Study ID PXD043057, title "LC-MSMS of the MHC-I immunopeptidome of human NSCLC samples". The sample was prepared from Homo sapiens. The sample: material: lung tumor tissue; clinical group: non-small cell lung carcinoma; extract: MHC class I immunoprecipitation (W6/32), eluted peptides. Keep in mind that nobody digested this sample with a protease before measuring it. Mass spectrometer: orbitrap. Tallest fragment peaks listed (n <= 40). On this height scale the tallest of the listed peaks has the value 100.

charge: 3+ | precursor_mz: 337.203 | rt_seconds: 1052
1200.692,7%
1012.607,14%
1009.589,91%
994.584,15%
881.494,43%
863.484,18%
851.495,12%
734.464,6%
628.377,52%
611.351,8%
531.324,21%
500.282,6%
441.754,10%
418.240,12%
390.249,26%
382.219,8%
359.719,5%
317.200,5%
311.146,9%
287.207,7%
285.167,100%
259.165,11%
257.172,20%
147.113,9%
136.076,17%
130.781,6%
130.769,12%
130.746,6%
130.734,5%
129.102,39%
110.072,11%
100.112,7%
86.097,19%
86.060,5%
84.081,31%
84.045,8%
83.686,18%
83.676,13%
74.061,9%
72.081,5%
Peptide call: RGAPPIRDK (98%)
Mods: none
Share of listed intensity explained: 60%
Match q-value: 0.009
Protein: Lactosylceramide 1,3-N-acetyl-beta-D-glucosaminyltransferase (B3GNT5, Q9BYG0)
Protein positions: 225-233
Measured neutral mass: 1008.587 Da
Order not shown by the fragments: R1-A3, R7-D8
Peak assignments:
y1²⁺ 74.061
imm K-NH3 84.081
imm L/I 86.097
y1-H2O 129.102
y1 147.113
a3 257.172
b3 285.167
b4 382.219
y3 418.240
y4 531.324
y5-NH3 611.351
y5 628.377
b8 863.484
prec 1009.589